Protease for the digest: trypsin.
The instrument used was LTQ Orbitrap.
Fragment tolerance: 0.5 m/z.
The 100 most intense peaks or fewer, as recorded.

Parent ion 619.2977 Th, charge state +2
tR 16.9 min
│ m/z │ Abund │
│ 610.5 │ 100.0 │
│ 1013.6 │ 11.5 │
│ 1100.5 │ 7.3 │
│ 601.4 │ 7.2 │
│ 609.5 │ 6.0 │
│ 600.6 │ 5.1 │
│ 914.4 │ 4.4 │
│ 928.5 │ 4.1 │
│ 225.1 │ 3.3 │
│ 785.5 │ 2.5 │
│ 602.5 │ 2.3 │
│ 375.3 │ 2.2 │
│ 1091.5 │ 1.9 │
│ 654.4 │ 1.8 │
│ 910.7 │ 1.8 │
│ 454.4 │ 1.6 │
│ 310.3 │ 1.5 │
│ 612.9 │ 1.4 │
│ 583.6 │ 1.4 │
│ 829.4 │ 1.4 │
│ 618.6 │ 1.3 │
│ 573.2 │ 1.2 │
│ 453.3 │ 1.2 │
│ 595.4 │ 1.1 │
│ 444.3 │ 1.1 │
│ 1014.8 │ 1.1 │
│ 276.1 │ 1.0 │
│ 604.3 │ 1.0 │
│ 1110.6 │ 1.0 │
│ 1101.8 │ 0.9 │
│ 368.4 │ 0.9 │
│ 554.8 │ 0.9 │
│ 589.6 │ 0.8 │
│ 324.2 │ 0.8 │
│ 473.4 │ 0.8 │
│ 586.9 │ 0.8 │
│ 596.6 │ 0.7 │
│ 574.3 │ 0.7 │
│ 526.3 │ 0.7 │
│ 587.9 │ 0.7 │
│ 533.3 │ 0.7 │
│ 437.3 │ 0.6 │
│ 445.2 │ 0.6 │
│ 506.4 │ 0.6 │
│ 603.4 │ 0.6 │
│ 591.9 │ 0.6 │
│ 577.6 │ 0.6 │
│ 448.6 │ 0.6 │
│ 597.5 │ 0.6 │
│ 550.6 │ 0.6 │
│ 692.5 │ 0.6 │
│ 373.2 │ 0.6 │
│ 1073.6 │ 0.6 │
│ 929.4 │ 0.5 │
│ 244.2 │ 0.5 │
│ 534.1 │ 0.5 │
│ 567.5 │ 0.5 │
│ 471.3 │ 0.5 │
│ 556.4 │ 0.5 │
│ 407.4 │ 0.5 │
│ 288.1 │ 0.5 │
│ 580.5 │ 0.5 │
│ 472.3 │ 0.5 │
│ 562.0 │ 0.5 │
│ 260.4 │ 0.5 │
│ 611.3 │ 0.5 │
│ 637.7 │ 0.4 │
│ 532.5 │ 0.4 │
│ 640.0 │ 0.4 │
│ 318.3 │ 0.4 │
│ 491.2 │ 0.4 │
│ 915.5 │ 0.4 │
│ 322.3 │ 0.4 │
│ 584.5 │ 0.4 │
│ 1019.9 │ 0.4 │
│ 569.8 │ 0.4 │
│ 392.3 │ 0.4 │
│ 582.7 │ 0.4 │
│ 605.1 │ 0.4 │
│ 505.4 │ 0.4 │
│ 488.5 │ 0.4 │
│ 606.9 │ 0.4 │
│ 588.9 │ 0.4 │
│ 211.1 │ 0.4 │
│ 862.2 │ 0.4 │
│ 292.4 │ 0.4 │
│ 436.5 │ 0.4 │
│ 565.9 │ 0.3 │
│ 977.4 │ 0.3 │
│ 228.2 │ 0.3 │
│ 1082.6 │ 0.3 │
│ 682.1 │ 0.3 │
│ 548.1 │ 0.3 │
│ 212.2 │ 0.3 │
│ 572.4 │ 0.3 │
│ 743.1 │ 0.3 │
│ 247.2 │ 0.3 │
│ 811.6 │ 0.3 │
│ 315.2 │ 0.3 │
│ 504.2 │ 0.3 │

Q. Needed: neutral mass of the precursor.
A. Applying (m/z − 1.00728) × 2 yields 1236.581 Da.

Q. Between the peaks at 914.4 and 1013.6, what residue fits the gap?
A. The separation is 99.2, consistent with valine (V) at residue mass 99.1.

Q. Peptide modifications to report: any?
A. No modifications to list.

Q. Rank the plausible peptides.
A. HSVEMSSAVYK [confident]

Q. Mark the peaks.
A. 785.5 = y7, 914.4 = y8, 1013.6 = y9, 1100.5 = y10, 225.1 = b2, 928.5 = b9, 610.5 = parent-H2O++, 915.5 = y8 isotope, 929.4 = b9 isotope, 1014.8 = y9 isotope

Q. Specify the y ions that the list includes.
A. y7, y8, y9 and y10.

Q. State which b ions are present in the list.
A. b2 and b9.

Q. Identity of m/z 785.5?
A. For m/z 785.5, the assignment is y7: the last 7 residues (MSSAVYK), charge 1+.

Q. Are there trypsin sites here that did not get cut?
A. The peptide contains none.